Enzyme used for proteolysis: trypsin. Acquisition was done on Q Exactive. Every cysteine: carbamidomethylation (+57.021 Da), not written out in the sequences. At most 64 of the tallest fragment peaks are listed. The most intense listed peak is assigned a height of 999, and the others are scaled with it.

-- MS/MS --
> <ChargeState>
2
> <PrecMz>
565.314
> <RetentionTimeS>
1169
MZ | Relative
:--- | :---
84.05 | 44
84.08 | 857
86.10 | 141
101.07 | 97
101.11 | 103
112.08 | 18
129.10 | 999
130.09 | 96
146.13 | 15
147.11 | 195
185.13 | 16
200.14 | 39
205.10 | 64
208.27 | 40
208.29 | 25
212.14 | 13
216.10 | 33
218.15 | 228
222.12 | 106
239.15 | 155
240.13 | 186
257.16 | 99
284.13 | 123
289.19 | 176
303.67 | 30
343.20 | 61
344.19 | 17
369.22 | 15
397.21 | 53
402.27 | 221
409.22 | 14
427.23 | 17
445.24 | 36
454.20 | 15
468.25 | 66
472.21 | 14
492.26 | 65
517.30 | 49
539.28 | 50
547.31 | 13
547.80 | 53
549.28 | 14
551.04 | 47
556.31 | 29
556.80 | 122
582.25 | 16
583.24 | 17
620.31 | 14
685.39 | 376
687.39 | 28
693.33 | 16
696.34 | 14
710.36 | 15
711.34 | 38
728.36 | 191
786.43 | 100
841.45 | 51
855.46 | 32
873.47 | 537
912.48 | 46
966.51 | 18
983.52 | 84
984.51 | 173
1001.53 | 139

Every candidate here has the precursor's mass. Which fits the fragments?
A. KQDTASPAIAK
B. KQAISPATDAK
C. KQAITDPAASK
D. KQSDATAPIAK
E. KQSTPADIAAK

Which one? E, KQSTPADIAAK. The b and y ions that match come to 10 for A, 8 for B, 6 for C, 10 for D and 18 for E.

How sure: confident, 99%
Fragment ions: y1 147.11, y2 218.15, y3 289.19, y4 402.27, y5 517.30, y7 685.39, y7++ 343.20, y8 786.43, y9 873.47, y10 1001.53, b2 257.16, b3 344.19, b4 445.24, b7 728.36, b8 841.45, b9 912.48, b10 983.52, b10++ 492.26, y1-H2O 129.10, y1-NH3 130.09, y2-H2O 200.14, y9-H2O 855.46, y10-NH3 984.51, b2-H2O 239.15, b2-NH3 240.13, b4-H2O 427.23, a1 101.11, parent-H2O++ 556.31, parent-NH3++ 556.80, IA internal 185.13, QS internal 216.10, PAD internal 284.13, PADI internal 397.21, PADIAA internal 539.28, imm(Q-NH3) 84.05, imm(K-NH3) 84.08, imm(L/I) 86.10, imm(Q) 101.07